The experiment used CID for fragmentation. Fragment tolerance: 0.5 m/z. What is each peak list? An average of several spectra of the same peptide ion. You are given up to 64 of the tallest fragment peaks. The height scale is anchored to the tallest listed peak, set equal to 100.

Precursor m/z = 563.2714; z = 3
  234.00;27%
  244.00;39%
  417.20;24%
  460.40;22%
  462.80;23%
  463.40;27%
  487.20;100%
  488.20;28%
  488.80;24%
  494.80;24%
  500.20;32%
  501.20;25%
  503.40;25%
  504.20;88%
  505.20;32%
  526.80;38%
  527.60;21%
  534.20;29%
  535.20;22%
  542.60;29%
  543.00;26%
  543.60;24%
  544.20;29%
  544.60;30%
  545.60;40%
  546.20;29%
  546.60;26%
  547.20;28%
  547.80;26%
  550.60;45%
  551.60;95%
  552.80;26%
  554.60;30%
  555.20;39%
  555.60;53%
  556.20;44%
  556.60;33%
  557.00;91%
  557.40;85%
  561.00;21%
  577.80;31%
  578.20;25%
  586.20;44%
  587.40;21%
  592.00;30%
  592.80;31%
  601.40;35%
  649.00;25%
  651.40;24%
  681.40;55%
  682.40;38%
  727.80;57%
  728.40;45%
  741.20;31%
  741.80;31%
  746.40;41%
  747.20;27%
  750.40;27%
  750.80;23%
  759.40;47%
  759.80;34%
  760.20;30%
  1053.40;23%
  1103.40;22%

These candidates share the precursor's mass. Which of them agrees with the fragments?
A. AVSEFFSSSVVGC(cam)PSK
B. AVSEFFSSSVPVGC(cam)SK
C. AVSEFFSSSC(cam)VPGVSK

Candidate C. b and y ions matched to peaks: 11 for A, 11 for B and 13 for C.

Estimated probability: 99%
Fragment ions:
* 234.00 = y2
* 417.20 = y8++
* 462.80 = b9-H2O++
* 487.20 = y5
* 488.20 = y5 iso1
* 504.20 = y10++
* 534.20 = b5
* 551.60 = b10++
* 557.40 = precursor-H2O+++
* 577.80 = y11++
* 586.20 = y6
* 601.40 = b11++
* 651.40 = y12++
* 681.40 = b6
* 727.80 = b14++
* 746.40 = y7
* 750.40 = b7-H2O or y14-H2O++
* 759.40 = y14++